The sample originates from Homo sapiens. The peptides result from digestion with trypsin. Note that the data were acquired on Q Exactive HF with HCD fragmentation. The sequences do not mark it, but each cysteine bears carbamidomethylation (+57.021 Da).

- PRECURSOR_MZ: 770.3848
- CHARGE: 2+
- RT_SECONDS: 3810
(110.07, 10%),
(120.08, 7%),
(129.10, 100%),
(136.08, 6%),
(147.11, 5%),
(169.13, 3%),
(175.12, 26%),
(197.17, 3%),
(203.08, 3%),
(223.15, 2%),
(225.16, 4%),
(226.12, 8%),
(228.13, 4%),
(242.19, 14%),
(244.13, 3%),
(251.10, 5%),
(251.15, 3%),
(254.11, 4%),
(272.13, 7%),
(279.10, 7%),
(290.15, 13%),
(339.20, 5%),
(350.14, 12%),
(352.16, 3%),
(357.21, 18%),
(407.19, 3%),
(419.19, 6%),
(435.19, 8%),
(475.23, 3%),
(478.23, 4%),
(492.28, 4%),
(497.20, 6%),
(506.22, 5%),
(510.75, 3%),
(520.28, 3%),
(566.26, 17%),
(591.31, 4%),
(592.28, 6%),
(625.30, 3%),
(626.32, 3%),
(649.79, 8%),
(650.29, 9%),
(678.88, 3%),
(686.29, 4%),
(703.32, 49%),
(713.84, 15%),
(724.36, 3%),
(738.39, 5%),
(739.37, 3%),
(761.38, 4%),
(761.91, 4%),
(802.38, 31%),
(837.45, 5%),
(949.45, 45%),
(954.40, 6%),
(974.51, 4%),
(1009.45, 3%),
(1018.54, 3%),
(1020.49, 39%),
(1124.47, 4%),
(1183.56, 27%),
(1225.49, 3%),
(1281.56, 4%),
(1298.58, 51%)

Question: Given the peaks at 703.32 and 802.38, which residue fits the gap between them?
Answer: Spacing 99.06 -> valine (V), residue mass 99.07.

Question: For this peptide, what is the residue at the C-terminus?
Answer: The residue is arginine (R).

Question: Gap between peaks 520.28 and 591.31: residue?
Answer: The observed gap, 71.03, agrees with the residue mass of alanine (A), 71.04.

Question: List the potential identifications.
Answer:
#1 LKDYAFVHFEDR, probability 99%

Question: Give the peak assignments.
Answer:
110.07,imm(H)
120.08,imm(F)
136.08,imm(Y)
175.12,y1
225.16,b2-NH3
242.19,b2
244.13,KD internal
251.10,DY-CO internal
279.10,DY internal
290.15,y2
339.20,b3-H2O
350.14,DYA internal
357.21,b3
407.19,KDY internal
419.19,y3
475.23,y7(2+)
478.23,KDYA internal
492.28,a4
497.20,DYAF internal
510.75,y8(2+)
520.28,b4
566.26,y4
591.31,b5
592.28,y9(2+)
649.79,y10(2+)
650.29,y10(2+) isotope
686.29,y5-NH3
703.32,y5
713.84,y11(2+)
738.39,b6
761.38,parent-H2O(2+)
802.38,y6
837.45,b7
949.45,y7
974.51,b8
1020.49,y8
1183.56,y9
1281.56,y10-NH3
1298.58,y10

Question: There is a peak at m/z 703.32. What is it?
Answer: The ion y5 gives the peak at m/z 703.32; it corresponds to the last 5 residues (HFEDR), charge 1+.

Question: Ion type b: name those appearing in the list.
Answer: b2, b3, b4, b5, b6, b7 and b8.

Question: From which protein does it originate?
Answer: Heterogeneous nuclear ribonucleoprotein R (HNRNPR, O43390), residues 373 to 384.